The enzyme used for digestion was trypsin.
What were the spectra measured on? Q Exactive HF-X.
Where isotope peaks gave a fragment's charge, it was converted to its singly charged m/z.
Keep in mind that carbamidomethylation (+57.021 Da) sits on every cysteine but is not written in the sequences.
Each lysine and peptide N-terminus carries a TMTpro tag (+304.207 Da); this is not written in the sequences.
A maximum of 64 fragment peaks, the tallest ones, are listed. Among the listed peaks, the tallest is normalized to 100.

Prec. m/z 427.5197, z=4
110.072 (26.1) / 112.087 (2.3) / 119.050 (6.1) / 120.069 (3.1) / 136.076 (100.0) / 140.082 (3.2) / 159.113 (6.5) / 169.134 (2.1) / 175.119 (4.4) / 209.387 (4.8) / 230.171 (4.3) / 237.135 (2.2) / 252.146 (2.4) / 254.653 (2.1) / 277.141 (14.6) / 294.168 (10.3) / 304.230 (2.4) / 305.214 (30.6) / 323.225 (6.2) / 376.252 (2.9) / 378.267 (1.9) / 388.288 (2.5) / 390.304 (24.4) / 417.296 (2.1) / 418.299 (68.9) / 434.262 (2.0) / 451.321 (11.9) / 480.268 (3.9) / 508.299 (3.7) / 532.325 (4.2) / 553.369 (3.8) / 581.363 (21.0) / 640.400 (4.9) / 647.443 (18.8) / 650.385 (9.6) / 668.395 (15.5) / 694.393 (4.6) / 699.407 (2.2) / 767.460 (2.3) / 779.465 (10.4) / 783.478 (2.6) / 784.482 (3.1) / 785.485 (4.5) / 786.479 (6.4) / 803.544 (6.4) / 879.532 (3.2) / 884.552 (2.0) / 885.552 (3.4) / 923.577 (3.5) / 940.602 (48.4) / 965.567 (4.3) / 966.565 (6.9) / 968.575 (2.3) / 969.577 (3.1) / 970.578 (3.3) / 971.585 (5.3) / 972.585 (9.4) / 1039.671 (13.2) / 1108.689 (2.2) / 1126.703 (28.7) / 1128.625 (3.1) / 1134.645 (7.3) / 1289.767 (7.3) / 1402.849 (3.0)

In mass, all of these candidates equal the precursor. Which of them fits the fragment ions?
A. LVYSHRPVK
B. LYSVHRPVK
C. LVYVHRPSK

The peptide is LYSVHRPVK (B). b and y ion matches: 7 for A, 11 for B and 3 for C.

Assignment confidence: 99%
Peaks accounted for: {"451.321": "y1", "647.443": "y3", "803.544": "y4", "940.602": "y5", "1039.671": "y6", "1126.703": "y7", "1289.767": "y8", "418.299": "b1", "581.363": "b2", "668.395": "b3", "767.460": "b4", "923.577": "y5-NH3", "1108.689": "y7-H2O", "650.385": "b3-H2O", "390.304": "a1", "553.369": "a2", "640.400": "a3", "237.135": "internal-VH", "294.168": "internal-HR", "480.268": "internal-SVHR", "110.072": "H immonium", "112.087": "R-NH3 immonium", "136.076": "Y immonium", "305.214": "cleaved tag"}